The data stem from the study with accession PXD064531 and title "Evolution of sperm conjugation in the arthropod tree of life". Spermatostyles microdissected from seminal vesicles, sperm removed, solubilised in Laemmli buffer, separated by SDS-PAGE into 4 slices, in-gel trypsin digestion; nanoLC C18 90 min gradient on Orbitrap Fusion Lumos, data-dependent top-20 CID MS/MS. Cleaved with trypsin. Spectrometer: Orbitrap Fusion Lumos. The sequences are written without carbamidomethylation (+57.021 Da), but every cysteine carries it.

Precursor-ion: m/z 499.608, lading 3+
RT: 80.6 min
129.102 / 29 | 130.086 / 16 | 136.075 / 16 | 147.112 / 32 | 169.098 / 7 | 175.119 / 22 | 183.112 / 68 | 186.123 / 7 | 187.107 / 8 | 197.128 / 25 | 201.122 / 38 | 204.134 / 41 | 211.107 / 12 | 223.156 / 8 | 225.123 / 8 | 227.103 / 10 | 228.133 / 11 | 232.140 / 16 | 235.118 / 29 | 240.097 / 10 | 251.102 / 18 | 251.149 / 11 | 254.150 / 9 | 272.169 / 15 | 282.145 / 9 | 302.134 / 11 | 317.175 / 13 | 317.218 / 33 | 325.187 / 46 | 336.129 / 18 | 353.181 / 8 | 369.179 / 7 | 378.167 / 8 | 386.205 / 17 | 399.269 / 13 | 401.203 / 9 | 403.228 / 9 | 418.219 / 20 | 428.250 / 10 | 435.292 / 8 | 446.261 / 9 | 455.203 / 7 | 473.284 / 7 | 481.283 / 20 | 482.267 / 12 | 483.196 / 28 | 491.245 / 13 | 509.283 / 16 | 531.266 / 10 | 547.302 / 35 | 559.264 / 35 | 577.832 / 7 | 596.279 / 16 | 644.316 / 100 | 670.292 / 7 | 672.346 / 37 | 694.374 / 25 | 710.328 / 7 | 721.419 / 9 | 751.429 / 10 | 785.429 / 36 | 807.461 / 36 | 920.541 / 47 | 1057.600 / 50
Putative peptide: EVNPHLLFTEIGK (high, 99%)
Formula: C69H109N17O20
Monoisotopic mass: 1495.8035 Da
Share of listed intensity explained: 44%
Backbone bonds with an ion: 10 of 12
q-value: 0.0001
Precursor neutral mass: 1495.802 Da
Fragment assignments: 147.112 y1, 204.134 y2, 317.218 y3, 446.261 y4, 547.302 y5, 694.374 y6, 807.461 y7, 920.541 y8, 1057.600 y9, 577.832 y10(2+), 129.102 y1-H2O, 130.086 y1-NH3, 186.123 y2-H2O, 187.107 y2-NH3, 428.250 y4-H2O, 211.107 b2-H2O, 559.264 b5-H2O, 672.346 b6-H2O, 785.429 b7-H2O, 201.122 a2, 378.167 int. FTE, 401.203 int. TEIG